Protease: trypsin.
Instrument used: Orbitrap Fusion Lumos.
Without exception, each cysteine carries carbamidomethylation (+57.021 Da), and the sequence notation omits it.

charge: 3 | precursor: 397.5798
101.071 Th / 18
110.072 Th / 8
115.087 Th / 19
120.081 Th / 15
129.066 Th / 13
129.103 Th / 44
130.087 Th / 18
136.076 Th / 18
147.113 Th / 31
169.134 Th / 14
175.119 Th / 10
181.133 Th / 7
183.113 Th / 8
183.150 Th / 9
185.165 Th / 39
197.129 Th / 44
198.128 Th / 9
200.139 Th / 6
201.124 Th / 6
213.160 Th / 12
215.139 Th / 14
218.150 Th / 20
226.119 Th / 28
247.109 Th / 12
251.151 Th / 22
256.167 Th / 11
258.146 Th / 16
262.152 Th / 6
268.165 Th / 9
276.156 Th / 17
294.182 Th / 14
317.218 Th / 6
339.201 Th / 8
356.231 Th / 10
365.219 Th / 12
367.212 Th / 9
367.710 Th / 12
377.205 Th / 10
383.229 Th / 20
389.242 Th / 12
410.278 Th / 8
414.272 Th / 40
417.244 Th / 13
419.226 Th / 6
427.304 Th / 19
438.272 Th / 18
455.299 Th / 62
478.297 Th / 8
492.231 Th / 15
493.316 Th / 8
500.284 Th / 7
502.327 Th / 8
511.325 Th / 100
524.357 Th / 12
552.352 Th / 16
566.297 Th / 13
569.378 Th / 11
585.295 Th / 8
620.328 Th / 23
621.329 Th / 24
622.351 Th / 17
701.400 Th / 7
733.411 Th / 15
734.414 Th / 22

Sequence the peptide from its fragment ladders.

From precursor m/z 397.5798 and charge 3+, the neutral mass comes to 1189.718 Da.

From a start of water plus a proton (19.018), the y ions read from the C-terminal end:
y1 147.113: +128.095 = K
y2 218.150: +71.037 = A
y3 317.218: +99.068 = V
y4 414.272: +97.054 = P
y5 511.325: +97.053 = P
Last y ion to whole peptide (MH+): 679.40 = an unassigned stretch

b ladder (N-terminus first), start = proton (1.007):
b? 356.231: +355.224 = an unassigned stretch
b? 455.299: +99.068 = V
b? 552.352: +97.053 = P

Between the cleavages of b 552.352 and y 511.325, by the precursor mass: 128.06 = Q

Partial sequence: (355.224 Da)VPQPPVAK.

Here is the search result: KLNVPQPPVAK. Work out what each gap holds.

355.224 Da is KLN, whose residues add up to 355.222.
Peptide mass: 1189.718 Da (calculated).

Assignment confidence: very strong, 99%
Peak labels:
y1+: 147.113
y2+: 218.150
y3+: 317.218
y4+: 414.272
y5+: 511.325
y5++: 256.167
b3+: 356.231
b4+: 455.299
b5+: 552.352
y1-H2O+: 129.103
y1-NH3+: 130.087
y2-H2O+: 200.139
y2-NH3+: 201.124
b3-NH3+: 339.201
b4-NH3+: 438.272
b5-NH3++: 268.165
a4+: 427.304
a5+: 524.357
internal-PPV: 294.182
internal-PPVA: 365.219
imm Q: 101.071
Probable second peptide in the scan: EIIVIKDTEK/3 at m/z 396.57, with y2+ 276.156, y3+ 377.205, y4+ 492.231, y5+ 620.328, y6+ 733.411